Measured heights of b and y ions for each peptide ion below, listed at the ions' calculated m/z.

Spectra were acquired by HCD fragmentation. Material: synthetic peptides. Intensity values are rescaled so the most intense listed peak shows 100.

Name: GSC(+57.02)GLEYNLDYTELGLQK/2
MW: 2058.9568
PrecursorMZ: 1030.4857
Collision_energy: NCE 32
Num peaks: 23
145.061 6 b2
147.113 11 y1
275.171 26 y2
305.091 17 b3
362.113 27 b4
388.255 17 y3
445.277 100 y4
475.197 18 b5
558.361 63 y5
604.240 16 b6
687.404 34 y6
767.303 9 b7
788.451 41 y7
881.346 8 b8
951.515 44 y8
994.430 6 b9
1066.542 72 y9
1179.626 36 y10
1293.668 53 y11
1456.732 52 y12
1585.774 34 y13
1698.859 4 y14
1755.880 3 y15

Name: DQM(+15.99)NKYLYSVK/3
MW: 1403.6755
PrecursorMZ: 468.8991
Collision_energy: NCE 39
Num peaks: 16
147.113 100 y1
244.093 21 b2
246.181 44 y2
248.642 4 y4++
333.213 67 y3
391.128 7 b3
450.763 3 y7++
496.277 78 y4
505.171 3 b4
507.785 3 y8++
581.302 6 y9++
609.361 37 y5
633.266 3 b5
772.424 22 y6
796.329 9 b6
900.519 3 y7

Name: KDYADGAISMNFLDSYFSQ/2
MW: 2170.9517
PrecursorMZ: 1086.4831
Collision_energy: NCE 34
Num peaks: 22
147.076 74 y1
234.108 100 y2
244.129 14 b2
381.177 27 y3
407.193 7 b3
461.219 9 b9++
478.230 10 b4
526.740 2 b10++
544.240 5 y4
583.761 9 b11++
593.257 34 b5
631.272 3 y5
650.278 8 b6
657.295 25 b12++
721.315 48 b7
771.351 3 b14++
834.399 65 b8
921.431 17 b9
1052.472 18 b10
1166.515 28 b11
1313.583 17 b12
1426.667 4 b13

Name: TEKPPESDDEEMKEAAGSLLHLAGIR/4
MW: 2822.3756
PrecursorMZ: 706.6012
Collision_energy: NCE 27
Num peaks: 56
175.119 2 y1
231.098 7 b2
333.706 9 y6++
345.224 3 y3
359.193 9 b3
390.248 3 y7++
416.262 8 y4
446.790 1 y8++
456.245 2 b4
479.284 1 y14+++
490.306 1 y9++
500.217 1 b9++
518.817 2 y10++
522.964 3 y15+++
529.346 10 y5
554.335 2 y11++
565.979 1 y16+++
589.854 3 y12++
608.993 4 y17+++
629.260 1 b11++
647.335 4 y18+++
654.375 7 y13++
666.405 10 y6
682.341 1 b6
714.688 2 y20+++
718.423 3 y14++
757.702 1 y21+++
758.827 1 b13++
765.686 5 b21+++
779.489 3 y7
783.943 2 y15++
790.053 11 y22+++
803.381 3 b22+++
822.404 100 y23+++
827.060 1 b23+++
848.464 1 y16++
858.867 1 b15++
865.102 4 y24+++
884.400 1 b8
892.573 1 y8
894.386 1 b16++
912.985 1 y17++
922.896 1 b17++
966.412 2 b18++
979.605 1 y9
999.427 1 b9
1022.954 3 b19++
1036.626 2 y10
1079.496 3 b20++
1107.663 1 y11
1128.469 1 b10
1178.700 1 y12
1184.576 1 y22++
1257.512 1 b11
1307.743 1 y13
1388.552 1 b12

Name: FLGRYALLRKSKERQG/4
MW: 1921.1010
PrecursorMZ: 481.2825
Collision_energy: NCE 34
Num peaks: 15
204.098 1 y2
261.160 1 b2
360.199 2 y3
416.735 1 y7++
489.242 2 y4
535.650 2 y13+++
551.328 4 y9++
554.657 100 y14+++
573.677 1 b14+++
592.352 93 y15+++
607.870 4 y10++
643.389 3 y11++
704.369 1 y6
724.920 3 y12++
832.464 2 y7

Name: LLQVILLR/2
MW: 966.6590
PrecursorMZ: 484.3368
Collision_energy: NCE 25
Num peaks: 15
175.119 7 y1
227.175 33 b2
257.689 3 y4++
288.203 11 y2
355.234 24 b3
371.253 15 y6++
401.287 18 y3
427.795 7 y7++
454.302 8 b4
514.371 37 y4
567.386 3 b5
613.440 57 y5
680.471 2 b6
741.498 100 y6
854.582 8 y7

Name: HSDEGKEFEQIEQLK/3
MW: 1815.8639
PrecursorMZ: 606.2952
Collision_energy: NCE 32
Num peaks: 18
147.113 100 y1
225.098 36 b2
260.197 30 y2
340.125 18 b3
388.255 21 y3
392.167 23 b7++
469.168 17 b4
517.298 38 y4
526.189 29 b5
594.252 16 b10++
630.382 41 y5
650.794 13 b11++
654.284 24 b6
674.859 14 y11++
715.315 19 b12++
758.441 32 y6
887.483 26 y7
1034.552 32 y8